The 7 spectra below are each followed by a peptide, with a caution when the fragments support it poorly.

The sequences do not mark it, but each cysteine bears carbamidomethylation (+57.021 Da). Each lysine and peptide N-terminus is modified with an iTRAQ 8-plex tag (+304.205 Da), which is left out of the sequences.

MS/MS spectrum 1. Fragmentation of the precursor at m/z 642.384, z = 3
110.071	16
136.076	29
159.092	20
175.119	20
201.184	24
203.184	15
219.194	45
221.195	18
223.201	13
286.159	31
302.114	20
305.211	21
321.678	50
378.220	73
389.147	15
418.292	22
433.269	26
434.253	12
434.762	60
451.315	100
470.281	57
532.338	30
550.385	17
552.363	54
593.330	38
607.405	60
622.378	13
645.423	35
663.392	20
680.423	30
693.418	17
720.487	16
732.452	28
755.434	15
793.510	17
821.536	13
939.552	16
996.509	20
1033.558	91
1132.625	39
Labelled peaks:
451.315 → y1
552.363 → y2
680.423 → y3
793.510 → y4
433.269 → b1
532.338 → b2
645.423 → b3
732.452 → b4
1033.558 → b6
1132.625 → b7
663.392 → y3-NH3
389.147 → SWD internal
159.092 → Imm-W
305.211 → whole tag
Peptide: QVLSWDVLQTK
ID confidence: confident, 99%
Alternatives: -
Backbone bonds with an ion: 9 of 10

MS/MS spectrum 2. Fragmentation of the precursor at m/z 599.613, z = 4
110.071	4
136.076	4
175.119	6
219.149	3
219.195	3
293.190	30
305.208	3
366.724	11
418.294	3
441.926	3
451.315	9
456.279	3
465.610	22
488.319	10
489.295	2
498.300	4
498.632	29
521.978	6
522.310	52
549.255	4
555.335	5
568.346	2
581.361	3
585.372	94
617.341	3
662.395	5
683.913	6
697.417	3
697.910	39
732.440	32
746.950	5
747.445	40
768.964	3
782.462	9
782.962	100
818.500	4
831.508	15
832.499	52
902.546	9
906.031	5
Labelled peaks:
175.119 → y1
488.319 → y4
585.372 → y5
293.190 → y5²⁺
732.440 → y6
366.724 → y6²⁺
831.508 → y7
902.546 → y8
662.395 → b6²⁺
441.926 → b6³⁺
697.910 → b7²⁺
465.610 → b7³⁺
747.445 → b8²⁺
498.632 → b8³⁺
782.962 → b9²⁺
522.310 → b9³⁺
832.499 → b10²⁺
555.335 → b10³⁺
906.031 → b11²⁺
568.346 → y5-NH3
Peptide: KREEATAVAVFPSIIR
ID confidence: confident, 98%
Alternatives: -
Backbone bonds with an ion: 8 of 15

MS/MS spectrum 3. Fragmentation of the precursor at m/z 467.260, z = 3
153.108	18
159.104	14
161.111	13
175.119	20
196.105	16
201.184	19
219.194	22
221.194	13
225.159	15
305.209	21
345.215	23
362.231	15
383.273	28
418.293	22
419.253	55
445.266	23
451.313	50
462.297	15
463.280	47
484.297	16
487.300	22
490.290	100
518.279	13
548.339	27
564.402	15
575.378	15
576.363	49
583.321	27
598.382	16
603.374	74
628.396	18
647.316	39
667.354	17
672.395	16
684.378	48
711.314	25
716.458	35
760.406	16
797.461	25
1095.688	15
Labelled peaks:
175.119 → y1
711.314 → y5
362.231 → b1
463.280 → b2
576.363 → b3
647.316 → y5-CH4SO
445.266 → b2-H2O
305.209 → whole tag
Peptide: GTLIEM[Oxidation]LM[Oxidation]R
ID confidence: possible, 45%
Alternatives: -

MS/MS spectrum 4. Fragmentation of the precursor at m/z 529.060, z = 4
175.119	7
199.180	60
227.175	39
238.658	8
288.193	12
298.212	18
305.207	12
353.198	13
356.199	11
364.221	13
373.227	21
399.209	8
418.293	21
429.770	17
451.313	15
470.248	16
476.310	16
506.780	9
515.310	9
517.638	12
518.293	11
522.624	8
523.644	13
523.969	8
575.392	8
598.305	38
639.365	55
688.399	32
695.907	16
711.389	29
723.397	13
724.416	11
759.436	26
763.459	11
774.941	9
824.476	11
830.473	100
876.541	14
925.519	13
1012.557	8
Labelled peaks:
175.119 → y1
639.365 → y9²⁺
695.907 → y10²⁺
724.416 → y11²⁺
774.941 → y12²⁺
418.293 → b1
723.397 → b4
Peptide: IM[Oxidation]TGLGASAWTKPR
ID confidence: likely, 70%
Alternatives: -

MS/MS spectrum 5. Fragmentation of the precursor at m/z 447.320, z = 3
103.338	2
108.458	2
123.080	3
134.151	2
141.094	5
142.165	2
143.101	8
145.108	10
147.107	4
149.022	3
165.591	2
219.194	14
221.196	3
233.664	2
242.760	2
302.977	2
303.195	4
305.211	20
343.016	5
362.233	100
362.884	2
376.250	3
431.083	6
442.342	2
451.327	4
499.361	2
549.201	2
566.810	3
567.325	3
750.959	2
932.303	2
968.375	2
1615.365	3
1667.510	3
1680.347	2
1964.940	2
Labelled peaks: -
Peptide: unknown

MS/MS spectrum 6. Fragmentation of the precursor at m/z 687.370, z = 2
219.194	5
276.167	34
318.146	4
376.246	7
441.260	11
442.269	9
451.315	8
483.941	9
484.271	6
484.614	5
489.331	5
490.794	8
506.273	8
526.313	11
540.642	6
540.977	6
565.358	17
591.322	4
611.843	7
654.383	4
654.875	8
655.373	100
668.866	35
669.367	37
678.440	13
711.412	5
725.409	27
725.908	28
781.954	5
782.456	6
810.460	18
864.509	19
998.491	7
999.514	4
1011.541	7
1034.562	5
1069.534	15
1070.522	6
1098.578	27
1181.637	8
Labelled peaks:
276.167 → y2
998.491 → y8
376.246 → b1
489.331 → b2
1098.578 → b7
655.373 → precursor-CH4SO²⁺
Peptide: ALSFIM[Oxidation]DTR
ID confidence: unlikely, 25%
Alternatives: -

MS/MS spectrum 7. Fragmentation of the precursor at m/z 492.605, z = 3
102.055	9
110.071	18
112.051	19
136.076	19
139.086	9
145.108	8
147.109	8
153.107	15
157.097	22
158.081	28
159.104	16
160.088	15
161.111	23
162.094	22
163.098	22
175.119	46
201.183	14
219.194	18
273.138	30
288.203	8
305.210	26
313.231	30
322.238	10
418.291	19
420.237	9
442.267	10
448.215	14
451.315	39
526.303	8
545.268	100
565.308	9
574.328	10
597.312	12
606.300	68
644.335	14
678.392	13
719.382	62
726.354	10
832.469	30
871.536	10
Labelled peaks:
175.119 → y1
448.215 → y4
545.268 → y5
273.138 → y5²⁺
644.335 → y6
420.237 → b1
606.300 → b3
719.382 → b4
832.469 → b5
102.055 → Imm-E
305.210 → whole tag
Peptide: DADLLVPGSER
ID confidence: confident, 98%
Alternatives: -
Backbone bonds with an ion: 7 of 10

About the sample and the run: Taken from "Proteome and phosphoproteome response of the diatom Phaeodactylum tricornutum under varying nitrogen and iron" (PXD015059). Taxonomy: Phaeodactylum tricornutum. The enzyme used for digestion was trypsin. Instrument: LTQ Orbitrap Velos.